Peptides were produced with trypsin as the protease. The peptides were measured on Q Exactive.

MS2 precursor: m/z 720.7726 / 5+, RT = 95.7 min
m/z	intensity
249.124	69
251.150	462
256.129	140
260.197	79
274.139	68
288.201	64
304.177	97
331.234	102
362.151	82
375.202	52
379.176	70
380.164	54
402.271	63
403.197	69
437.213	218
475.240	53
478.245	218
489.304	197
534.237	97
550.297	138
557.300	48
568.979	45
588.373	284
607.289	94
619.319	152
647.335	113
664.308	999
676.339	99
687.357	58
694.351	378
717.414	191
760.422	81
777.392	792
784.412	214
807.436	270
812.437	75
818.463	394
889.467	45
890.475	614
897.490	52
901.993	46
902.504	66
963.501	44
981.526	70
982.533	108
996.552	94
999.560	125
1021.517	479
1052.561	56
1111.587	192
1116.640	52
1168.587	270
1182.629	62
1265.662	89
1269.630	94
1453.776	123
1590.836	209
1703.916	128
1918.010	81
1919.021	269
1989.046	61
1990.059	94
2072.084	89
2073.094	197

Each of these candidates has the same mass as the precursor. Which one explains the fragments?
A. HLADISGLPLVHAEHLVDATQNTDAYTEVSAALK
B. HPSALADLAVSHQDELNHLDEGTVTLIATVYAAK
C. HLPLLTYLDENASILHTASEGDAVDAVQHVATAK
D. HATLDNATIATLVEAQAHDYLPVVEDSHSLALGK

A - HLADISGLPLVHAEHLVDATQNTDAYTEVSAALK.

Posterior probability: 99%
Labelled peaks:
260.20 → y2 +LK
331.23 → y3 +A
402.27 → y4 +A
489.30 → y5 +S
588.37 → y6 +V
717.41 → y7 +E
818.46 → y8 +T
981.53 → y9 +Y
1052.56 → y10 +A
251.15 → b2 +HL
437.21 → b4 +AD
550.30 → b5 +I
694.35 → b7 +SG
807.44 → b8 +L
1116.64 → b11 +PLV
1453.78 → b14 +HAE
1590.84 → b15 +H
1703.92 → b16 +L
901.99 → b17^2 +V
1918.01 → b18 +D
1989.05 → b19 +A
304.18 → b3-H2O
619.32 → b6-H2O
676.34 → b7-H2O
999.56 → b10-H2O
2072.08 → b20-H2O
1990.06 → b19 13C
2073.09 → b20-H2O 13C
Probably co-isolated: TATFMILGEVCTR/2 at m/z 721.36, with b3 274.14, y3 379.18, y4 478.25, y5 607.29, y6 664.31, y7 777.39, y8 890.48, y9 1021.52, y10 1168.59, y11 1269.63